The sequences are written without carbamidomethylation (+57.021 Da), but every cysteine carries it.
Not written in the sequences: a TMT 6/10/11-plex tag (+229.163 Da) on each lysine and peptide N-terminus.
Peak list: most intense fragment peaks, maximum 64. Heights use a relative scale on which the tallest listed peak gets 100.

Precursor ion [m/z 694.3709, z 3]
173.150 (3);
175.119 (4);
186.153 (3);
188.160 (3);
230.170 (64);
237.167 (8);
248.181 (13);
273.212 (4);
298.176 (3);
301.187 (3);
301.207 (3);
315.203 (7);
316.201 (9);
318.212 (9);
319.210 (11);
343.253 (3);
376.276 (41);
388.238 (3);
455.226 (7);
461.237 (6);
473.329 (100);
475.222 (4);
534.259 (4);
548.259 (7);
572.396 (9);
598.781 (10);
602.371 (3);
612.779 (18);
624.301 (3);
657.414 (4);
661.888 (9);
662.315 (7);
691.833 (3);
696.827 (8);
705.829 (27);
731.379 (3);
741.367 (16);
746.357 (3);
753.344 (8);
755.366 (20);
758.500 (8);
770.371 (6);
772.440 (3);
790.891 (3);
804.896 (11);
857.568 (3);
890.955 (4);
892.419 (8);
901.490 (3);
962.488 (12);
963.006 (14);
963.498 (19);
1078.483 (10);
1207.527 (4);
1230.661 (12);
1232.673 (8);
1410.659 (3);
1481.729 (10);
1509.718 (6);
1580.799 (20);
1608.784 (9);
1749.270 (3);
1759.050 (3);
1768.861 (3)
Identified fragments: y1 +K at 376.276 | y2 +P at 473.329 | y2++ at 237.167 | y3 +V at 572.396 | y5 +SV at 758.500 | y6 +V at 857.568 | y13++ at 890.955 | b1 +A at 301.207 | b2 +C at 461.237 | b3 +Y at 624.301 | b4 +E at 753.344 | b5++ +R at 455.226 | b7++ +GE at 548.259 | b8++ +E at 612.779 | b9++ +V at 662.315 | b10 +S at 1410.659 | b10++ at 705.829 | b11 +V at 1509.718 | b11++ at 755.366 | b12 +V at 1608.784 | b12++ at 804.896 | b5-NH3 at 892.419 | b6-NH3++ at 475.222 | b7-NH3 at 1078.483 | b8-NH3 at 1207.527 | b10-H2O++ at 696.827 | b11-H2O++ at 746.357 | a1 at 273.212 | a11 at 1481.729 | a12 at 1580.799 | tag ion at 230.170
Sequence: ACYERGEEVSVVPK
Confidence in the match: high
Could also be: n/a
Chemical formula: C85[13C]8H151N21[15N]2O28S | Precursor error: -5.8 ppm | Cleavages seen: 12 of 13 | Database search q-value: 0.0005

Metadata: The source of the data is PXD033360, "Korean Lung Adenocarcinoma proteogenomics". The origin of the sample is Homo sapiens. The proteins were cleaved with trypsin. Acquired on Q Exactive with HCD.